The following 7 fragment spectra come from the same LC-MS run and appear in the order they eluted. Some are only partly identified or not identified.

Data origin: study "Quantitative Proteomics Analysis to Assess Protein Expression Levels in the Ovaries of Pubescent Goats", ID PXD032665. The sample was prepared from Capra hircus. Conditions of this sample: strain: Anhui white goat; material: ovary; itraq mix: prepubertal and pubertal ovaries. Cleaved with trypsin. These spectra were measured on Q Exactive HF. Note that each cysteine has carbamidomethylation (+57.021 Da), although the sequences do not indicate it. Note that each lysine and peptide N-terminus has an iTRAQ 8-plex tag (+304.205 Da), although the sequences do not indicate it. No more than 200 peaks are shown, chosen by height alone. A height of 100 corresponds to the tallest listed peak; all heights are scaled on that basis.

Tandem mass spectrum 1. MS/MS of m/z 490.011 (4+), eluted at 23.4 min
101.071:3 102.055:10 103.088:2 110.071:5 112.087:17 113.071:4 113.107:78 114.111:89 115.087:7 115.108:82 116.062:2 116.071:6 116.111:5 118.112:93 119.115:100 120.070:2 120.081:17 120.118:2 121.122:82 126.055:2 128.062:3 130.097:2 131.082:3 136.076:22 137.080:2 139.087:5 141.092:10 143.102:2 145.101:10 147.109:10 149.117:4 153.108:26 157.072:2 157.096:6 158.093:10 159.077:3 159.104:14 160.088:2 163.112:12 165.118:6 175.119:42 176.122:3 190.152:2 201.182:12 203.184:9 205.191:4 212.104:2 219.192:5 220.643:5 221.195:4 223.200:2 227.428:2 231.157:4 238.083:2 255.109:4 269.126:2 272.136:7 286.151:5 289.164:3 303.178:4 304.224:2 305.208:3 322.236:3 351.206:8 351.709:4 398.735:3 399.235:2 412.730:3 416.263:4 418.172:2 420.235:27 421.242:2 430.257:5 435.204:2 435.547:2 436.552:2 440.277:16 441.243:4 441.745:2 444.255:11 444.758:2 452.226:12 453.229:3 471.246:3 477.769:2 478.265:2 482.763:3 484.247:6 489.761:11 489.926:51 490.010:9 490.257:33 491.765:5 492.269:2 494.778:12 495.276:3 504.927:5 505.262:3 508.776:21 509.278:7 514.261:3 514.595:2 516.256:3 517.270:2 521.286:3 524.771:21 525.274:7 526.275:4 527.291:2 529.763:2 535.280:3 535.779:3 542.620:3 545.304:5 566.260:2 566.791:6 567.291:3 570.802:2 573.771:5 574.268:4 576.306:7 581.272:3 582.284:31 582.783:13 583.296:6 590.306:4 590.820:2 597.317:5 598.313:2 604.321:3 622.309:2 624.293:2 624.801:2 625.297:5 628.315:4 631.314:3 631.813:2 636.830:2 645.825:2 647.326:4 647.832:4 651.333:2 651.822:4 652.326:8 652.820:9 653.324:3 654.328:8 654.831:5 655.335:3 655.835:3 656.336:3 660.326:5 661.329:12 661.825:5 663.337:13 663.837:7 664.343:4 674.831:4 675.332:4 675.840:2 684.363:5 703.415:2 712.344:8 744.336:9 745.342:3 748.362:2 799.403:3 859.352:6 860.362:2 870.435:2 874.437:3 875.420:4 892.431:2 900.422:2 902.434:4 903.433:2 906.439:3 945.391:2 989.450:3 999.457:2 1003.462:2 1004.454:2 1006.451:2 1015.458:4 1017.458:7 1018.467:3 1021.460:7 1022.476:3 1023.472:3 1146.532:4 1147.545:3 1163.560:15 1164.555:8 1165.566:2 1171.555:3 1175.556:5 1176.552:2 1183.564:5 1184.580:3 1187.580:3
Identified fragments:
175.119  y1 +R
303.178  y2 +Q
416.263  y3 +I
545.304  y4 +E
351.206  y5^2 +R
566.791  y10^2
631.314  y11^2 +E
674.831  y12^2 +S
748.362  y13^2 +F
231.157  b1^2 +R
412.730  b4^2 +FSE
441.243  b5^2 +G
491.765  b6^2 +T
535.280  b7^2 +S
570.802  b8^2 +A
628.315  b9^2 +D
471.246  b10^3 +R
514.261  b11^3 +E
158.093  y1-NH3
286.151  y2-NH3
527.291  y4-H2O
799.403  y6-NH3
870.435  y7-NH3
529.763  y9-NH3^2
622.309  y11-H2O^2
482.763  b6-H2O^2
489.761  p^4
101.071  imm. Q
102.055  imm. E
112.087  imm. R-NH3
113.107  tag reporter
114.111  tag reporter
115.108  tag reporter
116.111  tag reporter
118.112  tag reporter
119.115  tag reporter
120.118  tag reporter
121.122  tag reporter
176.122  y1 isotope
351.709  y5^2 isotope
441.745  b5^2 isotope
490.010  p^4 isotope
492.269  b6^2 isotope
514.595  b11^3 isotope
535.779  b7^2 isotope
567.291  y10^2 isotope
631.813  y11^2 isotope
675.332  y12^2 isotope
675.840  y12^2 2nd isotope
ID: RFSEGTSADREIQR with an M+1 precursor
Posterior probability: 0.99
Competing matches: none close

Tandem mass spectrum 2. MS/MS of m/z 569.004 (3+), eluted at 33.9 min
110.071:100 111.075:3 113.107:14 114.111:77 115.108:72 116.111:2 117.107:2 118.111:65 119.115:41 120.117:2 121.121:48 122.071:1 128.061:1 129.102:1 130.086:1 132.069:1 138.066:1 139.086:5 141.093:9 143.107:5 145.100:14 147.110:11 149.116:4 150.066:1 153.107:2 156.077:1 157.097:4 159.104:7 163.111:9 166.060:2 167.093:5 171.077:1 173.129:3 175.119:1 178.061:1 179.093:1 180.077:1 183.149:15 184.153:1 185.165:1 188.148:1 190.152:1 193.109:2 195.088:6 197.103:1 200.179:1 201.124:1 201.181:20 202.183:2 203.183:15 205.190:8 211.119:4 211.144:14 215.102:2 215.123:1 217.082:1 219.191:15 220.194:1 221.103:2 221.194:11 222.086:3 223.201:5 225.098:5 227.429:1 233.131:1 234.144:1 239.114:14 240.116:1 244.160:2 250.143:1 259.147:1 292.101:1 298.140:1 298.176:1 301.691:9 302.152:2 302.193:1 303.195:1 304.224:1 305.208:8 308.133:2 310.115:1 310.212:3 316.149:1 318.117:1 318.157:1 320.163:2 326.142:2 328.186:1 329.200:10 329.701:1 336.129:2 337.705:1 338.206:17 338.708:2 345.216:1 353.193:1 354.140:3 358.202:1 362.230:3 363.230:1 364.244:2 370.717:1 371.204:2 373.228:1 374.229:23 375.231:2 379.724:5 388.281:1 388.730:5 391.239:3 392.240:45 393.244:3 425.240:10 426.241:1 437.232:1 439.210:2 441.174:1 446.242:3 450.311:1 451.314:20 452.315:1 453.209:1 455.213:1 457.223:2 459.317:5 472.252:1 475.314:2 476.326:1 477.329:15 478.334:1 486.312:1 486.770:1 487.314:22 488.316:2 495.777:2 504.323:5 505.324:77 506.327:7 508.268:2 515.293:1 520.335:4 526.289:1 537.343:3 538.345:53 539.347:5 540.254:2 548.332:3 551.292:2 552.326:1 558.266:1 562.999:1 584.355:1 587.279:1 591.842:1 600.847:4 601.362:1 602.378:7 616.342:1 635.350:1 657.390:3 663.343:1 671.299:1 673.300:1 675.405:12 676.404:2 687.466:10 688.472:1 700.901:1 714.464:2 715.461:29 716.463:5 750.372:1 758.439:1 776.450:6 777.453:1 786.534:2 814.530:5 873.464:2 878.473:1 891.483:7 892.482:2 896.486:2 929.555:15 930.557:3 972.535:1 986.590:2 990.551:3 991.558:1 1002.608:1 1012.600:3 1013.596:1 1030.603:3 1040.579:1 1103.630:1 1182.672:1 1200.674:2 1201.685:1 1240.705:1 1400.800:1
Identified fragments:
451.314  y1 +K
538.345  y2 +S
675.405  y3 +H
338.206  y3^2
776.450  y4 +T
388.730  y4^2
891.483  y5 +D
446.242  y5^2
990.551  y6 +V
495.777  y6^2
1103.630  y7 +L
552.326  y7^2
1200.674  y8 +P
600.847  y8^2
657.390  y9^2 +L
392.240  b1 +S
505.324  b2 +L
602.378  b3 +P
715.461  b4 +L
814.530  b5 +V
929.555  b6 +D
1030.603  b7 +T
520.335  y2-H2O
329.200  y3-H2O^2
758.439  y4-H2O
379.724  y4-H2O^2
873.464  y5-H2O
437.232  y5-H2O^2
972.535  y6-H2O
486.770  y6-H2O^2
1182.672  y8-H2O
591.842  y8-H2O^2
487.314  b2-H2O
1012.600  b7-H2O
364.244  a1
477.329  a2
687.466  a4
786.534  a5
1002.608  a7
562.999  p-H2O^3
183.149  internal-LP-CO
197.103  internal-HS-CO
211.119  internal-TH-CO
211.144  internal-LP
215.102  internal-VD
217.082  internal-DT
221.103  internal-TH-H2O
225.098  internal-HS
239.114  internal-TH
298.140  internal-VDT-H2O
308.133  internal-THS-H2O
310.212  internal-PLV
316.149  internal-VDT
326.142  internal-THS
328.186  internal-LVD
336.129  internal-DTH-H2O
354.140  internal-DTH
425.240  internal-PLVD
453.209  internal-VDTH
663.343  internal-PLVDTH
110.071  imm. H
305.208  cleaved tag
113.107  tag reporter
114.111  tag reporter
115.108  tag reporter
116.111  tag reporter
117.107  tag reporter
118.111  tag reporter
119.115  tag reporter
120.117  tag reporter
121.121  tag reporter
111.075  imm. H isotope
184.153  internal-LP-CO isotope
240.116  internal-TH isotope
329.701  y3-H2O^2 isotope
338.708  y3^2 isotope
393.244  b1 isotope
426.241  internal-PLVD isotope
452.315  y1 isotope
478.334  a2 isotope
488.316  b2-H2O isotope
506.327  b2 isotope
539.347  y2 isotope
676.404  y3 isotope
688.472  a4 isotope
716.463  b4 isotope
777.453  y4 isotope
892.482  y5 isotope
930.557  b6 isotope
991.558  y6 isotope
1013.596  b7-H2O isotope
1201.685  y8 isotope
ID: SLPLVDTHSK
Posterior probability: 0.99
Competing matches: none close

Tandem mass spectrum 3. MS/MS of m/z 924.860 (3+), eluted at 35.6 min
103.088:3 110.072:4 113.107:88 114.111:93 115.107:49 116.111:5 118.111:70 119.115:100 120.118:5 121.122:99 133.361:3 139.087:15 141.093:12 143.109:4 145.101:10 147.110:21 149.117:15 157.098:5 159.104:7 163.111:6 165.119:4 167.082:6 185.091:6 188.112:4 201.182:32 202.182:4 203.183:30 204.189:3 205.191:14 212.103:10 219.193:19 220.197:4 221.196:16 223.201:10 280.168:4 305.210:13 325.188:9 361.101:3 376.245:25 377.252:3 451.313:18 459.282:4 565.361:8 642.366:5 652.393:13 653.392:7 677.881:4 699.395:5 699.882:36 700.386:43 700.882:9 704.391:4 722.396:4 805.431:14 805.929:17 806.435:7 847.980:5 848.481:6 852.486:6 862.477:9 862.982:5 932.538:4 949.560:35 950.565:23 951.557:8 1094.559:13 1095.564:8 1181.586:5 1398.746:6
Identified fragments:
451.313  y1 +K
565.361  y2 +N
652.393  y3 +S
852.486  y5 +SI
949.560  y6 +P
376.245  b1 +A
722.396  b5
642.366  b7^2 +KE
1398.746  b8 +D
699.882  b8^2
805.431  b10^2 +PN
932.538  y6-NH3
459.282  b2-H2O
704.391  b5-H2O
305.210  cleaved tag
113.107  tag reporter
114.111  tag reporter
115.107  tag reporter
116.111  tag reporter
118.111  tag reporter
119.115  tag reporter
120.118  tag reporter
121.122  tag reporter
377.252  b1 isotope
653.392  y3 isotope
700.386  b8^2 isotope
700.882  b8^2 2nd isotope
805.929  b10^2 isotope
806.435  b10^2 2nd isotope
950.565  y6 isotope
ID: ATSGTKEDPNLVPSISNK with an M+2 precursor
Posterior probability: 0.80
Competing matches: ATSGTKEDPN(deam)LVPSISNK with an M+1 precursor, probability 0.15
A deamidated peptide is hard to tell from a heavier isotope of the unmodified one.

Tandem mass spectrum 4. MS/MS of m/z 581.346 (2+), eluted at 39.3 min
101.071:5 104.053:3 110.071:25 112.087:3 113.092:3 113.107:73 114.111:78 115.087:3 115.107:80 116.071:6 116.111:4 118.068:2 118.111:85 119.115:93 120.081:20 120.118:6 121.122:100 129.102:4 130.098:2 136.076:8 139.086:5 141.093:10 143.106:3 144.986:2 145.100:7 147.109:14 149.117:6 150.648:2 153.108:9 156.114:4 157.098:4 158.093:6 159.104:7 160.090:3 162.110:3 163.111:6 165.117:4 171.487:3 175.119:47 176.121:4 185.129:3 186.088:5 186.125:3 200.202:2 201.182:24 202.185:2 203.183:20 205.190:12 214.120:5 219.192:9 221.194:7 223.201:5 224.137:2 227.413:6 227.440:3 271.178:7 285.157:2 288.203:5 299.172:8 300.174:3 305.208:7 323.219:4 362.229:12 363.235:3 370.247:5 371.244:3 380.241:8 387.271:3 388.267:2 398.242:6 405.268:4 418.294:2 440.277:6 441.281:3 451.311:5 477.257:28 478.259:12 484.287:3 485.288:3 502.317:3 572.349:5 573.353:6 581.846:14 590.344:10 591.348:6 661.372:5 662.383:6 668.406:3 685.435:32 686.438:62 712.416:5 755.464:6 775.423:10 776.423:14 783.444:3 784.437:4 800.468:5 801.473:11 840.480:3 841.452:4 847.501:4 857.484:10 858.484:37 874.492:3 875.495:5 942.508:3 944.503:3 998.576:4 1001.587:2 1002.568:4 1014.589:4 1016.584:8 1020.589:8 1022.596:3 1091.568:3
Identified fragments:
175.119  y1 +R
288.203  y2 +I
387.271  y3 +V
572.349  y5 +AN
685.435  y6 +L
800.468  y7 +N(deam)
362.229  b1 +G
477.257  b2 +N(deam)
590.344  b3 +L
661.372  b4 +A
775.423  b5 +N
874.492  b6 +V
158.093  y1-NH3
271.178  y2-NH3
370.247  y3-NH3
484.287  y4-NH3
668.406  y6-NH3
783.444  y7-NH3
285.157  internal-ANV
299.172  internal-LAN
398.242  internal-LANV
112.087  imm. R-NH3
113.107  tag reporter
114.111  tag reporter
115.107  tag reporter
116.111  tag reporter
118.111  tag reporter
119.115  tag reporter
120.118  tag reporter
121.122  tag reporter
176.121  y1 isotope
300.174  internal-LAN isotope
363.235  b1 isotope
478.259  b2 isotope
591.348  b3 isotope
ID: GN(deam)LANVIR
Posterior probability: 0.99
Competing matches: none close

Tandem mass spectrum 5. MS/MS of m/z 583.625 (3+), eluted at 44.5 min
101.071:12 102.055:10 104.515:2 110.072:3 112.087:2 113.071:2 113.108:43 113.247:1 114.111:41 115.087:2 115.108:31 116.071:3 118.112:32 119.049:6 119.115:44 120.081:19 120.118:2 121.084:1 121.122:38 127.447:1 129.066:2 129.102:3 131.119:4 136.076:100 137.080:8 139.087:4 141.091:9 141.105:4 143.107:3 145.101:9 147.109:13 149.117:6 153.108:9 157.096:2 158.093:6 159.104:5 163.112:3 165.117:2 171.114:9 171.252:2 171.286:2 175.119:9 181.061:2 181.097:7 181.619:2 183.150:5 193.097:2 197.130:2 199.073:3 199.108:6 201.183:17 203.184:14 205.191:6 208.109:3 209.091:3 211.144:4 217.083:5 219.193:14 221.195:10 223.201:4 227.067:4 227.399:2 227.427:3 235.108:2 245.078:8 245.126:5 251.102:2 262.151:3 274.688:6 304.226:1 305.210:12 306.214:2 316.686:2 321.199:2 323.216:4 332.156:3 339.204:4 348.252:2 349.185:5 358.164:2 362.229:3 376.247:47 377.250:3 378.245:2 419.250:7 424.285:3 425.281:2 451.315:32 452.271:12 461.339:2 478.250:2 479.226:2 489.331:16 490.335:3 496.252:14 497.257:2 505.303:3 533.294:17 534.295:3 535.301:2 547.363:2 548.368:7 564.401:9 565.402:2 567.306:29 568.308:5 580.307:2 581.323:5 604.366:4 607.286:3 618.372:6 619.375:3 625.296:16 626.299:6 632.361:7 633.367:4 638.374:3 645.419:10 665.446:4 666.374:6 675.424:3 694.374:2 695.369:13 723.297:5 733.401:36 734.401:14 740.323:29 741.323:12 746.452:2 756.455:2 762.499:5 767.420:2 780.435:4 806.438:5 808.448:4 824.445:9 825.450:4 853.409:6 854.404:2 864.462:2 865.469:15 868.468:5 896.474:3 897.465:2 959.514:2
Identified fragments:
175.119  y1 +R
262.151  y2 +S
349.185  y3 +S
496.252  y4 +F
625.296  y5 +E
740.323  y6 +N(deam)
853.409  y7 +I
376.247  b1 +A
489.331  b2 +I
618.372  b3 +E
733.401  b4 +D
896.474  b5 +Y
158.093  y1-NH3
245.126  y2-NH3
332.156  y3-NH3
478.250  y4-H2O
479.226  y4-NH3
607.286  y5-H2O
723.297  y6-NH3
348.252  a1
461.339  a2
868.468  a5
358.164  internal-IED
102.055  imm. E
112.087  imm. R-NH3
136.076  imm. Y
113.108  tag reporter
114.111  tag reporter
115.108  tag reporter
118.112  tag reporter
119.115  tag reporter
120.118  tag reporter
121.122  tag reporter
137.080  imm. Y isotope
377.250  b1 isotope
490.335  b2 isotope
497.257  y4 isotope
619.375  b3 isotope
626.299  y5 isotope
734.401  b4 isotope
741.323  y6 isotope
854.404  y7 isotope
ID: AIEDYIN(deam)EFSSR
Posterior probability: 0.90
Competing matches: none close

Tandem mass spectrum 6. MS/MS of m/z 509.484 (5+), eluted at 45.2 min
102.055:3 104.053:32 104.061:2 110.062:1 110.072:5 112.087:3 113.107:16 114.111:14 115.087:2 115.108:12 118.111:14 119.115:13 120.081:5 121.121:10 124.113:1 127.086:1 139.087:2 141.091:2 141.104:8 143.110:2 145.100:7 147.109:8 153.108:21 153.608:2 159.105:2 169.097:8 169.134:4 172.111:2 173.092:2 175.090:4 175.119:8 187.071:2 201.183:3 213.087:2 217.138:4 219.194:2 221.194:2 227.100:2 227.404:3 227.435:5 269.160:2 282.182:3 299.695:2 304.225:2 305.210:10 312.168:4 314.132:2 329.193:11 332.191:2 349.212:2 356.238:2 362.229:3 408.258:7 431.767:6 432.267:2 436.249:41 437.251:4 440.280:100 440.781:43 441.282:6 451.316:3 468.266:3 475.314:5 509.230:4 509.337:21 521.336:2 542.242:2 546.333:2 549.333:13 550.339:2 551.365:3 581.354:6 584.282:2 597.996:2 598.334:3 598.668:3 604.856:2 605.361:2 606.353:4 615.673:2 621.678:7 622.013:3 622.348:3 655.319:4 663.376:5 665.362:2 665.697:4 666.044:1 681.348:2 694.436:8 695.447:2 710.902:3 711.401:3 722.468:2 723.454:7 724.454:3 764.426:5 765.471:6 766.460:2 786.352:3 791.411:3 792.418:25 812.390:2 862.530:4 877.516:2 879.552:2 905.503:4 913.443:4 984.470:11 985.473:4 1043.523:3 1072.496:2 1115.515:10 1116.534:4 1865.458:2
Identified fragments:
175.119  y1 +R
329.193  y3 +PG
299.695  y5^2 +LR
356.238  y6^2 +L
879.552  y8 +PA
440.280  y8^2
604.856  y11^2 +TLD
710.902  y13^2 +PD
597.996  y16^3 +TNR
621.678  y17^3 +A
665.362  y18^3 +M
436.249  b1 +M
549.333  b2 +I
312.168  y3-NH3
468.266  y4-NH3
581.354  y5-NH3
694.436  y6-NH3
765.471  y7-NH3
862.530  y8-NH3
431.767  y8-NH3^2
408.258  a1
521.336  a2
141.104  internal-PA-CO
169.097  internal-PA
173.092  internal-AT
213.087  internal-PD
282.182  internal-PAL
314.132  internal-PDT
542.242  internal-PDTLD
551.365  internal-PALLR
104.053  imm. M
112.087  imm. R-NH3
113.107  tag reporter
114.111  tag reporter
115.108  tag reporter
118.111  tag reporter
119.115  tag reporter
121.121  tag reporter
432.267  y8-NH3^2 isotope
437.251  b1 isotope
440.781  y8^2 isotope
441.282  y8^2 2nd isotope
550.339  b2 isotope
598.334  y16^3 isotope
598.668  y16^3 2nd isotope
605.361  y11^2 isotope
622.013  y17^3 isotope
622.348  y17^3 2nd isotope
665.697  y18^3 isotope
711.401  y13^2 isotope
ID: MIMATNRPDTLDPALLRPGR with an M+1 precursor
Posterior probability: 0.98
Competing matches: none close

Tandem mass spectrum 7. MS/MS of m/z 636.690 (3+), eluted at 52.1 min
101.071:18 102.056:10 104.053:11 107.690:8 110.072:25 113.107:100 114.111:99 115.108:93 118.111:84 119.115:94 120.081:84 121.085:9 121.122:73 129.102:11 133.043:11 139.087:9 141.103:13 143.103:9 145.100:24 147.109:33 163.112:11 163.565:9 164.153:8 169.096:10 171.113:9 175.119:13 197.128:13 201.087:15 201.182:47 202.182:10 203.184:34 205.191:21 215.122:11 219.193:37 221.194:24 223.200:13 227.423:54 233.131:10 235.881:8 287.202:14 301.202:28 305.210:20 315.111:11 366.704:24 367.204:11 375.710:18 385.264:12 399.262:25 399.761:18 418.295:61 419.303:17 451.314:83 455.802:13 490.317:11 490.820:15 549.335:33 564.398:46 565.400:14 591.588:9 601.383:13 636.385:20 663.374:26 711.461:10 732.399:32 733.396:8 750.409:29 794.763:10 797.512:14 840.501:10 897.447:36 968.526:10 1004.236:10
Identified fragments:
451.314  y1 +K
564.398  y2 +L
711.461  y3 +F
840.501  y4 +E
418.295  b1 +L
549.335  b2 +M
663.374  b3 +N
750.409  b4 +S
897.447  b5 +M(ox)
732.399  b4-H2O
102.056  imm. E
104.053  imm. M
305.210  cleaved tag
113.107  tag reporter
114.111  tag reporter
115.108  tag reporter
118.111  tag reporter
119.115  tag reporter
121.122  tag reporter
565.400  y2 isotope
733.396  b4-H2O isotope
ID: LMNSM(ox)VAEFLK with an M+1 precursor
Posterior probability: 0.99
Competing matches: none close